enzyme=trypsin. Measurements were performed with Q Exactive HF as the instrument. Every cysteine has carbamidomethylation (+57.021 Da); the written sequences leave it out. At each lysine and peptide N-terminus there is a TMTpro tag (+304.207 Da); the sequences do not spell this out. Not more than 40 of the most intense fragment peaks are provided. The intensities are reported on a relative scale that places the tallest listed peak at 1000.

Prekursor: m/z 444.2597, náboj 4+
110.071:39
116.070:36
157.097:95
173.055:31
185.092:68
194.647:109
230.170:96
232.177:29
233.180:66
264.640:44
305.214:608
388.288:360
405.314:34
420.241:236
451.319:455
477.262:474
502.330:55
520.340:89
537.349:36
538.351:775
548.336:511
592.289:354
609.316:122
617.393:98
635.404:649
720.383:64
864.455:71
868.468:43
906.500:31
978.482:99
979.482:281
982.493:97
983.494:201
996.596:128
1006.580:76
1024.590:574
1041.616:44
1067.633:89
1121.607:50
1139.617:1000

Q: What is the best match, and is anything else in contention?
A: {"DGDKDPSK": "near certain"}

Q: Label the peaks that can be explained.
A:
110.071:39 [unknown]
116.070:36 [unknown]
157.097:95 [int(PS-CO)]
173.055:31 [int(GD)]
185.092:68 [int(PS)]
194.647:109 [unknown]
230.170:96 [unknown]
232.177:29 [unknown]
233.180:66 [unknown]
264.640:44 [unknown]
305.214:608 [whole tag]
388.288:360 [unknown]
405.314:34 [unknown]
420.241:236 [b1]
451.319:455 [y1]
477.262:474 [b2]
502.330:55 [unknown]
520.340:89 [y2-H2O]
537.349:36 [unknown]
538.351:775 [y2]
548.336:511 [int(DK)]
592.289:354 [b3]
609.316:122 [unknown]
617.393:98 [y3-H2O]
635.404:649 [y3]
720.383:64 [int(GDKD)]
864.455:71 [unknown]
868.468:43 [unknown]
906.500:31 [unknown]
978.482:99 [unknown]
979.482:281 [unknown]
982.493:97 [unknown]
983.494:201 [unknown]
996.596:128 [a4]
1006.580:76 [b4-H2O]
1024.590:574 [b4]
1041.616:44 [unknown]
1067.633:89 [unknown]
1121.607:50 [b5-H2O]
1139.617:1000 [b5]

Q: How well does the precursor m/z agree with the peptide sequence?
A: By calculation the m/z is 444.2595, which means an error of +0.4 ppm.